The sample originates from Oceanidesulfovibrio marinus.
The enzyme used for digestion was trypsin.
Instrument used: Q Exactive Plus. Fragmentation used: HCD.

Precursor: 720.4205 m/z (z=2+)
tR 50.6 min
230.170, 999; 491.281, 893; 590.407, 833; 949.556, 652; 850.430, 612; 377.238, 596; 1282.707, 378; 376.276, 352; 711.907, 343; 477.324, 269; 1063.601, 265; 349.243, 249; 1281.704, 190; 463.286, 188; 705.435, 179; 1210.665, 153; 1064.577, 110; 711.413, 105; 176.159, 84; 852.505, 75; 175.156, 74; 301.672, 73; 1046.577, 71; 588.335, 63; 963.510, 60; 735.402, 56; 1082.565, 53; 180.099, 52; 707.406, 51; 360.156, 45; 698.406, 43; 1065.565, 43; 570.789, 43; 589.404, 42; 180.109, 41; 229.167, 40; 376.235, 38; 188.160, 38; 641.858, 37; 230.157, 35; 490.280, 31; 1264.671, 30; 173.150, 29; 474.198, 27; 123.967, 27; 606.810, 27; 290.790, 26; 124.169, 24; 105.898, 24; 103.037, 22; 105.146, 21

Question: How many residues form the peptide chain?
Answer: Length: 8 residues.

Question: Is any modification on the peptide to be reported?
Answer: Yes, namely a TMT 6/10/11-plex tag on the N-terminus and a TMT 6/10/11-plex tag on K8.

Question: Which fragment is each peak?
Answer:
376.276	y1 +K[+229.1629]
477.324	y2 +T
590.407	y3 +L
705.435	y4 +D
852.505	y5 +F
949.556	y6 +P
1063.601	y7 +N
377.238	b1 +[+229.1629]-F
491.281	b2 +N
588.335	b3 +P
735.402	b4 +F
850.430	b5 +D
963.510	b6 +L
1046.577	y7-NH3
349.243	a1
463.286	a2
707.406	a4
711.413	precursor-H2O^2
711.907	precursor-NH3^2
360.156	PFD internal
474.198	NPFD internal
230.170	tag ion

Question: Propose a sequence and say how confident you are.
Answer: [+229.1629]-FNPFDLTK[+229.1629], probability 99%

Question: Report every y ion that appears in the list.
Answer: y1, y2, y3, y4, y5, y6 and y7.

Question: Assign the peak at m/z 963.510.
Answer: m/z 963.510 is due to b6, that is, the first 6 residues (FNPFDL), charge 1+.